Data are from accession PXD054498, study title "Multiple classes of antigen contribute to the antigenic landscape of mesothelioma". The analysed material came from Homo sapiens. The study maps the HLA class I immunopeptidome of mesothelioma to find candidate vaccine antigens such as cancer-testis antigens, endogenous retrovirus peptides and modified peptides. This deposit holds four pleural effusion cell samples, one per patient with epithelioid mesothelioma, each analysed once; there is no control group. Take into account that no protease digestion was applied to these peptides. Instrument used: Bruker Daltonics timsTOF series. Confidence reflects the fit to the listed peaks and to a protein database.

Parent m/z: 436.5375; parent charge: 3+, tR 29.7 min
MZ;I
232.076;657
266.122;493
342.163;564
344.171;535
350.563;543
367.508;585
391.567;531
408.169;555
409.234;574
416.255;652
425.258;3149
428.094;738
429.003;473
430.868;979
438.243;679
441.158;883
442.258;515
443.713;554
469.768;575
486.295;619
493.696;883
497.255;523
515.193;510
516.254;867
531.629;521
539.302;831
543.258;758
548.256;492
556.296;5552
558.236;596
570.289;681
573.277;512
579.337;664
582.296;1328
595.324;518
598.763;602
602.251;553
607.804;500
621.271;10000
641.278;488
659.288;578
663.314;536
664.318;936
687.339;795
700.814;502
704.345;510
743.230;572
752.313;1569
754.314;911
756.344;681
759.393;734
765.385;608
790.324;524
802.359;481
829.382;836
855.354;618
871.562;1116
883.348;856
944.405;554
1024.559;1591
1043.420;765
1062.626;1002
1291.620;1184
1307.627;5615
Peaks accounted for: 344.17 -> y5++, 425.26 -> y3, 556.30 -> y4, 621.27 -> b4, 687.34 -> y5, 752.31 -> b5, 802.36 -> y6, 855.35 -> a6, 883.35 -> b6
Possible identities:
#1 YRWDMMHRL (confidence 98%)
Mods: none
Chemical formula: C58H86N18O13S2
Theoretical neutral mass: 1306.6063 Da
Share of listed intensity explained: 36%
From protein: Protein BEX1 (BEX1, Q9HBH7)
Protein positions: 62-70
Taxon: Homo sapiens
Precursor neutral mass: 1306.591 Da